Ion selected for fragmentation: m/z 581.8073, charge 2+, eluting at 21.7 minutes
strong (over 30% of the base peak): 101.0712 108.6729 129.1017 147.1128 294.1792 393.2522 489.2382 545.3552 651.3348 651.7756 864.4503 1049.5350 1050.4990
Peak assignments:
651.3348 → y5
864.4503 → y7
147.1128 → y1
294.1792 → y2
1049.5350 → y9
101.0712 → Imm-Q
129.1017 → y1-H2O
393.2522 → y3
Call: LGQNVEEVFK
Est. probability: 0.99
Other candidates: -
Calculated mass: 1161.6030 Da | Matched intensity: 69% | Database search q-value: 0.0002 | Taxon: Eubacterium maltosivorans | Residues the ladder does not order: G2-Q3, N4-V5

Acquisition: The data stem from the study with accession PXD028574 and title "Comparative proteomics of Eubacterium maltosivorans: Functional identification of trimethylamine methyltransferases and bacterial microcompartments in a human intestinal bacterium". The sample was prepared from Eubacterium maltosivorans. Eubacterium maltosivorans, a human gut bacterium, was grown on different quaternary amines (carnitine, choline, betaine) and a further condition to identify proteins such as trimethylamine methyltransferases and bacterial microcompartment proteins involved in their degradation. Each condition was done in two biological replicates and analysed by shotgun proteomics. Cell pellets were sonicated, reduced (DTT), denatured (urea), alkylated (acrylamide), cleaned up by PAC on speedbeads, trypsin-digested overnight; peptides analysed by nanoLC-MS/MS on an Orbitrap Exploris 480. Experimental condition: material: cells; medium: basal medium with 2.5 g/L peptone and 2.5 g/L yeast extract; time: late exponential phase. enzyme=trypsin. Precursors were fragmented using HCD; instrument: Orbitrap Exploris 480.